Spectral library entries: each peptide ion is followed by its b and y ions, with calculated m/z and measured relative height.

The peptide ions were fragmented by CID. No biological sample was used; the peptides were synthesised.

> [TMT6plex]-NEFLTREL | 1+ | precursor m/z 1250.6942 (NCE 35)
417.246 / 300 "y3"; 473.256 / 2700 "b2"; 518.293 / 700 "y4"; 620.324 / 4499 "b3";
631.377 / 500 "y5"; 733.408 / 5200 "b4"; 778.446 / 9999 "y6"; 834.456 / 3000 "b5";
907.488 / 1300 "y7"; 990.557 / 6098 "b6"; 1119.600 / 6801 "b7"

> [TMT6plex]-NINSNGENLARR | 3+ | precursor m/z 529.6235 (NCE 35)
175.119 / 4167 "y1"; 201.632 / 625 "y3(2+)"; 258.174 / 625 "y4(2+)"; 315.196 / 7289 "y5(2+)";
331.220 / 625 "y2"; 344.213 / 3125 "b1"; 379.717 / 417 "y6(2+)"; 402.257 / 3125 "y3";
408.228 / 2291 "y7(2+)"; 457.297 / 6664 "b2"; 465.249 / 1875 "y8(2+)"; 508.765 / 7914 "y9(2+)";
515.341 / 3957 "y4"; 565.787 / 1666 "y10(2+)"; 571.340 / 7289 "b3"; 622.329 / 1875 "y11(2+)";
629.384 / 1875 "y5"; 658.372 / 4582 "b4"; 706.876 / 9999 "b11(2+)"; 758.427 / 625 "y6";
772.415 / 2084 "b5"; 815.448 / 417 "y7"; 829.437 / 1666 "b6"; 958.479 / 2707 "b7";
1072.522 / 625 "b8"; 1185.606 / 208 "b9"; 1256.643 / 208 "b10"

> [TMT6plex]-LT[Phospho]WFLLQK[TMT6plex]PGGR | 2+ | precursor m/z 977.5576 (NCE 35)
343.254 / 1500 "b1"; 386.215 / 2900 "y4"; 436.269 / 500 "y6(2+)"; 492.811 / 200 "y7(2+)";
524.268 / 1899 "b2"; 549.353 / 200 "y8(2+)"; 710.348 / 600 "b3"; 715.927 / 2700 "y10(2+)";
743.473 / 3401 "y5"; 784.954 / 700 "b8(2+)"; 806.434 / 1300 "y11(2+)"; 833.480 / 5800 "b9(2+)";
857.416 / 2800 "b4"; 861.991 / 2300 "b10(2+)"; 871.531 / 2500 "y6"; 890.502 / 2400 "b11(2+)";
984.615 / 3100 "y7"; 1083.584 / 1300 "b6"; 1097.699 / 3100 "y8"; 1211.643 / 1400 "b7";
1244.768 / 3401 "y9"; 1430.847 / 9999 "y10"; 1568.901 / 1700 "b8"; 1611.861 / 400 "y11";
1665.953 / 200 "b9"; 1779.996 / 500 "b11"

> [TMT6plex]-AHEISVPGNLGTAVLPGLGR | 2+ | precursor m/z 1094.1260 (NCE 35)
438.266 / 700 "b2"; 470.782 / 100 "y10(2+)"; 499.299 / 1100 "y5"; 567.309 / 1899 "b3";
612.383 / 500 "y6"; 612.857 / 100 "y13(2+)"; 680.393 / 1500 "b4"; 711.451 / 300 "y7";
738.904 / 100 "b13(2+)"; 767.425 / 2199 "b5"; 782.488 / 200 "y8"; 788.438 / 100 "b14(2+)";
866.493 / 2700 "b6"; 883.536 / 200 "y9"; 940.557 / 700 "y10"; 944.026 / 200 "y19(2+)";
963.546 / 300 "b7"; 978.559 / 100 "b18(2+)"; 1007.070 / 100 "b19(2+)"; 1020.568 / 300 "b8";
1053.641 / 900 "y11"; 1134.610 / 300 "b9"; 1167.684 / 200 "y12"; 1224.706 / 300 "y13";
1247.695 / 300 "b10"; 1304.716 / 500 "b11"; 1321.759 / 9999 "y14"; 1420.827 / 900 "y15";
1476.801 / 200 "b13"; 1507.859 / 2099 "y16"; 1575.869 / 500 "b14"; 1620.943 / 1000 "y17";
1688.953 / 700 "b15"; 1749.986 / 400 "y18"; 1887.045 / 300 "y19"

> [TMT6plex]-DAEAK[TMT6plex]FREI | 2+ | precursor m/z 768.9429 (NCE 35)
345.197 / 1000 "b1"; 416.234 / 300 "b2"; 417.246 / 200 "y3"; 487.290 / 100 "b5(2+)";
496.808 / 1100 "y6(2+)"; 545.277 / 1100 "b3"; 561.329 / 300 "y7(2+)"; 564.314 / 400 "y4";
596.848 / 9999 "y8(2+)"; 616.314 / 300 "b4"; 638.874 / 1700 "b7(2+)"; 703.396 / 3300 "b8(2+)";
921.572 / 300 "y5"; 973.572 / 300 "b5"; 992.609 / 1500 "y6"; 1120.640 / 200 "b6";
1121.652 / 300 "y7"; 1192.689 / 900 "y8"

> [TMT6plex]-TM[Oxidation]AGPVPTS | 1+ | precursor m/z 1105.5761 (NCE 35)
331.218 / 100 "b1"; 478.253 / 500 "b2"; 549.290 / 900 "b3"; 606.312 / 900 "b4";
628.330 / 100 "y7"; 703.365 / 300 "b5"; 775.365 / 200 "y8"; 802.433 / 9999 "b6";
1000.534 / 2400 "b8"

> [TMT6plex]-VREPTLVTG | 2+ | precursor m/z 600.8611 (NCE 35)
177.087 / 300 "y2"; 276.155 / 100 "y3"; 329.239 / 200 "b1"; 389.239 / 300 "y4";
406.745 / 700 "b5(2+)"; 463.287 / 5400 "b6(2+)"; 485.340 / 500 "b2"; 490.287 / 200 "y5";
512.821 / 9999 "b7(2+)"; 563.345 / 5800 "b8(2+)"; 614.382 / 600 "b3"; 812.483 / 300 "b5";
872.484 / 300 "y8"; 925.567 / 1999 "b6"; 1024.635 / 1800 "b7"

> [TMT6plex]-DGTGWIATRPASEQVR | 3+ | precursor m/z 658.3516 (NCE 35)
274.187 / 100 "y2"; 345.197 / 800 "b1"; 393.709 / 400 "y7(2+)"; 402.219 / 1400 "b2";
471.759 / 300 "y8(2+)"; 503.266 / 400 "b3"; 522.283 / 300 "y9(2+)"; 531.289 / 200 "y4";
557.802 / 200 "y10(2+)"; 560.288 / 1200 "b4"; 594.322 / 2500 "b9(2+)"; 614.344 / 300 "y11(2+)";
618.321 / 700 "y5"; 642.849 / 200 "b10(2+)"; 678.367 / 200 "b11(2+)"; 689.358 / 400 "y6";
707.383 / 300 "y12(2+)"; 721.883 / 500 "b12(2+)"; 735.894 / 500 "y13(2+)"; 746.367 / 2600 "b5";
786.410 / 9999 "y7"; 814.929 / 2199 "y15(2+)"; 850.434 / 2700 "b14(2+)"; 859.451 / 1500 "b6";
899.968 / 3300 "b15(2+)"; 930.488 / 900 "b7"; 1031.536 / 200 "b8"

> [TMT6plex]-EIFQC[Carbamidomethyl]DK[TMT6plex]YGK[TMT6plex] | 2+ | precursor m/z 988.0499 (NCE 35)
359.213 / 1100 "b1"; 376.276 / 400 "y1"; 433.297 / 900 "y2"; 472.297 / 1000 "b2";
596.361 / 400 "y3"; 614.842 / 400 "y6(2+)"; 619.365 / 1100 "b3"; 678.871 / 100 "y7(2+)";
690.373 / 100 "b7(2+)"; 747.424 / 1100 "b4"; 752.405 / 800 "y8(2+)"; 771.905 / 400 "b8(2+)";
800.416 / 100 "b9(2+)"; 808.947 / 3601 "y9(2+)"; 907.455 / 400 "b5"; 953.618 / 9999 "y4";
1022.481 / 8598 "b6"; 1068.645 / 800 "y5"; 1228.676 / 1500 "y6"; 1356.735 / 800 "y7";
1379.739 / 1000 "b7"; 1503.803 / 1600 "y8"; 1542.803 / 600 "b8"; 1599.824 / 700 "b9";
1616.887 / 1000 "y9"

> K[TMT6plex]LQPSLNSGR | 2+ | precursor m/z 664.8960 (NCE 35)
232.140 / 100 "y2"; 317.169 / 100 "y6(2+)"; 319.172 / 500 "y3"; 365.696 / 300 "y7(2+)";
429.725 / 400 "y8(2+)"; 433.215 / 700 "y4"; 448.792 / 200 "b6(2+)"; 471.349 / 2900 "b2";
486.267 / 200 "y9(2+)"; 505.813 / 400 "b7(2+)"; 546.299 / 900 "y5"; 549.329 / 1200 "b8(2+)";
577.840 / 1300 "b9(2+)"; 599.408 / 9301 "b3"; 633.331 / 9999 "y6"; 696.461 / 400 "b4";
730.384 / 5698 "y7"; 783.493 / 1100 "b5"; 858.443 / 1999 "y8"; 896.577 / 1500 "b6";
971.527 / 500 "y9"; 1010.620 / 1100 "b7"; 1097.652 / 300 "b8"; 1154.673 / 2099 "b9"

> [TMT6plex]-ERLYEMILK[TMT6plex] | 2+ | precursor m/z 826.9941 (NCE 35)
359.213 / 1000 "b1"; 376.276 / 9999 "y1"; 460.756 / 250 "b5(2+)"; 489.360 / 3750 "y2";
515.314 / 1500 "b2"; 526.276 / 250 "b6(2+)"; 582.818 / 1000 "b7(2+)"; 602.444 / 1250 "y3";
628.398 / 500 "b3"; 639.360 / 1250 "b8(2+)"; 647.891 / 6000 "y8(2+)"; 733.484 / 7997 "y4";
791.461 / 1999 "b4"; 862.527 / 1750 "y5"; 920.504 / 5248 "b5"; 1025.590 / 1750 "y6";
1051.544 / 1250 "b6"; 1138.674 / 3249 "y7"; 1164.628 / 2250 "b7"; 1277.713 / 6498 "b8";
1294.775 / 1250 "y8"

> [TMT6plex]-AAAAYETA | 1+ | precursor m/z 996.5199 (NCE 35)
301.207 / 500 "b1"; 372.244 / 1500 "b2"; 443.282 / 2900 "b3"; 514.319 / 4799 "b4";
677.382 / 4699 "b5"; 806.425 / 9999 "b6"; 907.472 / 5297 "b7"